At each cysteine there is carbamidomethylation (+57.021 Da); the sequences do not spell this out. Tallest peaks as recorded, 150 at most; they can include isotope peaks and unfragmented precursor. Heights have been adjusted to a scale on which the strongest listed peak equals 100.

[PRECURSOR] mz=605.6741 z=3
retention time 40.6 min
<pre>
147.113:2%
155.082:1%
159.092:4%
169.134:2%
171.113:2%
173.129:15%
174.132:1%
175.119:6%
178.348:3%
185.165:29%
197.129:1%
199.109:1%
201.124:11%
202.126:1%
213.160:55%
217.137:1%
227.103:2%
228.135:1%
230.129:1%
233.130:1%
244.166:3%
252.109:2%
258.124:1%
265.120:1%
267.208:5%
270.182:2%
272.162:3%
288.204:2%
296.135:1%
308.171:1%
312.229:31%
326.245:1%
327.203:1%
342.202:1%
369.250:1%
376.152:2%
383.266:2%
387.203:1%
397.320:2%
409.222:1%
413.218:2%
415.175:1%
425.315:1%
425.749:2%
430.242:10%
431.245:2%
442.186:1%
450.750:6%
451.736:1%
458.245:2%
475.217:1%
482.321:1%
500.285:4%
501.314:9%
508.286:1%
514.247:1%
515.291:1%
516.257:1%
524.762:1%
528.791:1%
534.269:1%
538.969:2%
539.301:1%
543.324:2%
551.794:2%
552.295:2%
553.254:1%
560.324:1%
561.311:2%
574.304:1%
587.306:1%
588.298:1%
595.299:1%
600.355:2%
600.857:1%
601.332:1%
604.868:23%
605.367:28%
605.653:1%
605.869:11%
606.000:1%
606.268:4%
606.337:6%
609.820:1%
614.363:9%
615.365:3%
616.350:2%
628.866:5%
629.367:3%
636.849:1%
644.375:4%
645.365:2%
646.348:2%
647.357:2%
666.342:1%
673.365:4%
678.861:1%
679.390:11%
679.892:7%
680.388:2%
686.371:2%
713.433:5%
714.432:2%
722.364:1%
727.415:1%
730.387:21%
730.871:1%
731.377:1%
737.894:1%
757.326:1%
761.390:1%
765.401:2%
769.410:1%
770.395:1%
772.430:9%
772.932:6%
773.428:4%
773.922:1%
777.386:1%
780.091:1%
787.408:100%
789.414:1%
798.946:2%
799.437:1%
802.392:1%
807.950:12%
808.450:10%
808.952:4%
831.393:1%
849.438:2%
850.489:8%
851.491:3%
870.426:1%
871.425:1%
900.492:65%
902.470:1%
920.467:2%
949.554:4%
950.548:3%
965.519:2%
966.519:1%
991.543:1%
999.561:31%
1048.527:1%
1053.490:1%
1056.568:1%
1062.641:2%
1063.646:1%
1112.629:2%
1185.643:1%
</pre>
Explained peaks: 175.119 is y_1 | 430.242 is y_4 | 543.324 is y_5 | 614.363 is y_6 | 713.433 is y_7 | 850.489 is y_8 | 425.749 is y_8^2 | 949.554 is y_9 | 1062.641 is y_10 | 600.355 is y_11^2 | 628.866 is y_12^2 | 679.390 is y_13^2 | 772.430 is y_14^2 | 515.291 is y_14^3 | 807.950 is y_15^2 | 538.969 is y_15^3 | 201.124 is b_2 | 272.162 is b_3 | 458.245 is b_4 | 965.519 is b_9 | 551.794 is b_10^2 | 601.332 is b_11^2 | 636.849 is b_12^2 | 413.218 is y_4-NH3 | 798.946 is y_15-H2O^2 | 799.437 is y_15-NH3^2 | 173.129 is a_2 | 244.166 is a_3 | 296.135 is int(TGH) | 308.171 is int(GHL) | 409.222 is int(TGHL) | 159.092 is imm. W | 174.132 is a_2 isotope | 202.126 is b_2 isotope | 431.245 is y_4 isotope | 539.301 is y_15^3 isotope | 552.295 is b_10^2 isotope | 600.857 is y_11^2 isotope | 615.365 is y_6 isotope | 629.367 is y_12^2 isotope | 679.892 is y_13^2 isotope | 680.388 is y_13^2 2nd isotope | 714.432 is y_7 isotope | 772.932 is y_14^2 isotope | 773.428 is y_14^2 2nd isotope | 808.450 is y_15^2 isotope | 808.952 is y_15^2 2nd isotope | 851.491 is y_8 isotope | 966.519 is b_9 isotope | 1063.646 is y_10 isotope
First choice: SLAWTGHLVHVAIPASR (very strong, 99%)
Matched intensity: 26%
Backbone bonds with an ion: 13 of 16
Measured neutral mass: 1814.000 Da
Order not shown by the fragments: S1-L2, P14-S16

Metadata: Sample origin: Arabidopsis thaliana. Label-free proteomics of Arabidopsis seedlings overexpressing AtYchF1 or AtRPS7 in their respective knockdown mutant backgrounds. Lines expressing interaction-deficient mutant forms are included to assess the functional significance of the YchF1–RPS7 interaction, with Columbia wild type as a control. The enzyme used for digestion was trypsin. These are HCD spectra acquired on Orbitrap Fusion Lumos.